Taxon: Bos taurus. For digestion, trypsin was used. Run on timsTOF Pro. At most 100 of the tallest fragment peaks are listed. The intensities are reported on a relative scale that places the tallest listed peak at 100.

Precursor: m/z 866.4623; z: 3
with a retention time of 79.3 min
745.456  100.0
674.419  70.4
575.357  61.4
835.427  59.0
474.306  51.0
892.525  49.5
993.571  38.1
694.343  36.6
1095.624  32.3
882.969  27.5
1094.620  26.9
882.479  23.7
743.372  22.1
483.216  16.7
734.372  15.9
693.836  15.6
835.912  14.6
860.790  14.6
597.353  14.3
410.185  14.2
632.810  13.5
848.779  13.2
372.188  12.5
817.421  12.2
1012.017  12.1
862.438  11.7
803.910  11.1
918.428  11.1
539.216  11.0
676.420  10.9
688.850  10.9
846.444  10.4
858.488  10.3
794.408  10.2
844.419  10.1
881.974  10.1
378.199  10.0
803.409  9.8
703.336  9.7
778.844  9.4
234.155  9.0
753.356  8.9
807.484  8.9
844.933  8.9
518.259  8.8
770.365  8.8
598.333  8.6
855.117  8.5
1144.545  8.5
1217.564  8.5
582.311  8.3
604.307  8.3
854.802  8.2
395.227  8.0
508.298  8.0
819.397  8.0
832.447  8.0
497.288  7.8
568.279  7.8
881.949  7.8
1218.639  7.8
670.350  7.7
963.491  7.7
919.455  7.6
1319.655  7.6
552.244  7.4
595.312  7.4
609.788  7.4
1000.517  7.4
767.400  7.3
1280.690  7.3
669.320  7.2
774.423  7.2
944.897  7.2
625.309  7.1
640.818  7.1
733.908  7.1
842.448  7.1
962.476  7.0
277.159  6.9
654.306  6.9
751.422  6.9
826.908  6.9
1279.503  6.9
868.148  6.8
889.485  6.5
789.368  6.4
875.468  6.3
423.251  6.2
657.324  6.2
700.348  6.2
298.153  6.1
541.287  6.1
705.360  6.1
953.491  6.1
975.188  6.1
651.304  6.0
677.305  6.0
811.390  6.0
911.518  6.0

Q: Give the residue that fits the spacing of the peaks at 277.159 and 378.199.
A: The gap equals 101.040 and corresponds to threonine (T), which has a residue mass of 101.048.

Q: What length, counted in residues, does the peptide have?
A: A total of 24 residues.

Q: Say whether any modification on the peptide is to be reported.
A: The answer is yes: oxidation to kynurenine on W4.

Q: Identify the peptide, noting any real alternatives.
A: YLTW(kyn)GPLPEAGQSVTTFAVTSVLR [0.90]

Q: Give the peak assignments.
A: 277.16 is b(2); 372.19 is GQSV internal; 378.20 is b(3); 474.31 is y(4); 483.22 is PEAGQ internal; 497.29 is y(9)++; 568.28 is b(4); 575.36 is y(5); 597.35 is y(11)++; 625.31 is b(5); 674.42 is y(6); 745.46 is y(7); 817.42 is b(7)-H2O; 835.43 is b(7); 860.79 is parent-NH3+++; 881.97 is y(17)++; 892.53 is y(8); 993.57 is y(9); 1094.62 is y(10); 1095.62 is y(10) isotope

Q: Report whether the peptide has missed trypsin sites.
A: The peptide contains none.

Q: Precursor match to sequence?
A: With a calculated m/z of 866.4585, the error comes to +4.4 ppm.

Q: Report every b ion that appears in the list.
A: b2, b3, b4, b5 and b7.

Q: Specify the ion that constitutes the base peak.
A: m/z 745.456: y(7), the last 7 residues (AVTSVLR), charge 1+.